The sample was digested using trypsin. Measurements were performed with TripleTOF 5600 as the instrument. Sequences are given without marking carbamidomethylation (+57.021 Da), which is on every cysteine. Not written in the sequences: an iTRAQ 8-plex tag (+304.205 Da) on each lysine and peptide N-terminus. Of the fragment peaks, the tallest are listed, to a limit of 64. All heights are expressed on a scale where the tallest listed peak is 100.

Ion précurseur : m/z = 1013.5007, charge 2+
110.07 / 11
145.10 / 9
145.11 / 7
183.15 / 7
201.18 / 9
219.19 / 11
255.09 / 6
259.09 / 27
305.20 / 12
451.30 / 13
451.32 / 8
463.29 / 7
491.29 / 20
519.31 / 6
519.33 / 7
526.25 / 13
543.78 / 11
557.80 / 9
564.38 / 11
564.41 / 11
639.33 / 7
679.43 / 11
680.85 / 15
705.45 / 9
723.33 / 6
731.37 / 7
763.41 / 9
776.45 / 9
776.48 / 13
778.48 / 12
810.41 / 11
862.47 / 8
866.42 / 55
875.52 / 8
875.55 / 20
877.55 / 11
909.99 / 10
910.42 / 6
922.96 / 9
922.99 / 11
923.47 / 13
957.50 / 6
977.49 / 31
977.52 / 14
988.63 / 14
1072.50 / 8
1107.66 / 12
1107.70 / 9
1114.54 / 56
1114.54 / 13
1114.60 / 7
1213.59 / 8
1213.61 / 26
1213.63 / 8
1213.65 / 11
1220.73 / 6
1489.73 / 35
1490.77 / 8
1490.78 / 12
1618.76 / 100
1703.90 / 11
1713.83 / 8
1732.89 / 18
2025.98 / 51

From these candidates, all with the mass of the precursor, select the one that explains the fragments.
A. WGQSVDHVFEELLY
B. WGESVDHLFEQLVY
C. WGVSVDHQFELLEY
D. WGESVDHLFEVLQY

The answer is A, WGQSVDHVFEELLY. b and y ions matched in the spectrum: 11 for A, 2 for B, 5 for C and 2 for D.

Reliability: high, 99%
Assigned peaks: 110.07 [imm. H], 463.29 [a1], 491.29 [b1], 680.85 [b9²⁺], 763.41 [b4], 862.47 [b5], 866.42 [b12²⁺], 922.99 [b13²⁺], 977.49 [b6], 1114.54 [b7], 1213.63 [b8], 1489.73 [b10], 1618.76 [b11], 1713.83 [b12-H2O]
Probable second peptide in the scan: TLSVAVINESGDINTITEVVDLK/3 at m/z 1013.56, with 679.43 [y3], 776.48 [b5], 1220.73 [y8], 1490.78 [b12]